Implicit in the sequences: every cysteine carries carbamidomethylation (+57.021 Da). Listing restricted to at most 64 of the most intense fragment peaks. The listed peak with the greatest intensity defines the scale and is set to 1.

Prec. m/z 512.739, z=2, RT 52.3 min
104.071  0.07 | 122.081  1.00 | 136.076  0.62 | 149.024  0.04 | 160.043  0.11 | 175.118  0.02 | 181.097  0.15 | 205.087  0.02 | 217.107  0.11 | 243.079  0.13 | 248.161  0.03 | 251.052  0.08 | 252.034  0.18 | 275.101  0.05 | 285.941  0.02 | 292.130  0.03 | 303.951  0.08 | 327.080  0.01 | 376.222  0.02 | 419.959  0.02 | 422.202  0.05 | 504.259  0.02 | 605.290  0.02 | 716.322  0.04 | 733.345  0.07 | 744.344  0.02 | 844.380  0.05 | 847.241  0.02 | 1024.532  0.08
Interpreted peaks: imm Y (136.076) | y(2) (248.161) | b(2)-NH3 (275.101) | b(2) (292.130) | y(3) (376.222) | y(7)-H2O 2+ (422.202) | y(5) (605.290) | y(6)-NH3 (716.322) | y(6) (733.345) | y(7)-NH3 (844.380)
Sequence: YQQNDQTK (80%) or something unlisted (20%)
Precursor neutral mass: 1023.463 Da

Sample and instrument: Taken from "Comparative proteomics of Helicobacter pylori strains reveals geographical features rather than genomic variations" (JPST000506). The sample: organism: Helicobacter pylori. The digest was prepared with trypsin.